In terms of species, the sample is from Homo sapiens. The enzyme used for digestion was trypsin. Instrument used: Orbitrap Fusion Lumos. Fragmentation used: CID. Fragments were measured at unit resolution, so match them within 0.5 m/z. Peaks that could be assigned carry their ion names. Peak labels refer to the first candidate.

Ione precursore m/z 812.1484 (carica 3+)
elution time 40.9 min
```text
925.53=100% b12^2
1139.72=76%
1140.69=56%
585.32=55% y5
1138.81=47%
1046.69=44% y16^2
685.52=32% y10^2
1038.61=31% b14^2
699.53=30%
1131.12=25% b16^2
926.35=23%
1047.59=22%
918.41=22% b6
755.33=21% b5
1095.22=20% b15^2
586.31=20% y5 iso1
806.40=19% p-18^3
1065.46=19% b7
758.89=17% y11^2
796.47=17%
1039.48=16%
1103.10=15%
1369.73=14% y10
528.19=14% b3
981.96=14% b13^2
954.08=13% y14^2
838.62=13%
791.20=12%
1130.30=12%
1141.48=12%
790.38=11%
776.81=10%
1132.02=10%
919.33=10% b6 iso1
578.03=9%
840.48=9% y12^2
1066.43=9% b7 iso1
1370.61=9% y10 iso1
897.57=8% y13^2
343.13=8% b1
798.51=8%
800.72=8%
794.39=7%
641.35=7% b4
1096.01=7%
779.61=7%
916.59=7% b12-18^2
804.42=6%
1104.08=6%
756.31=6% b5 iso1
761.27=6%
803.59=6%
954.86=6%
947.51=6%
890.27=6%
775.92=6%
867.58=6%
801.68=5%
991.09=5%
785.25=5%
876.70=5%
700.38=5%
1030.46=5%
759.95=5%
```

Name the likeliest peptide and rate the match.
(tmt)-IGQLNYFPSK(tmt)QDILLAR, 0.99

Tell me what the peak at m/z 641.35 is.
The peak at m/z 641.35 is b4: the first 4 residues (IGQL), charge 1+.

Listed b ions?
b1, b3, b4, b5, b6, b7, b12, b13, b14, b15 and b16.

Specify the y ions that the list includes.
y5, y10, y11, y12, y13, y14 and y16.

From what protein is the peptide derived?
Guanine nucleotide-binding protein subunit alpha-12 (GNA12, Q03113), residues 189 to 205.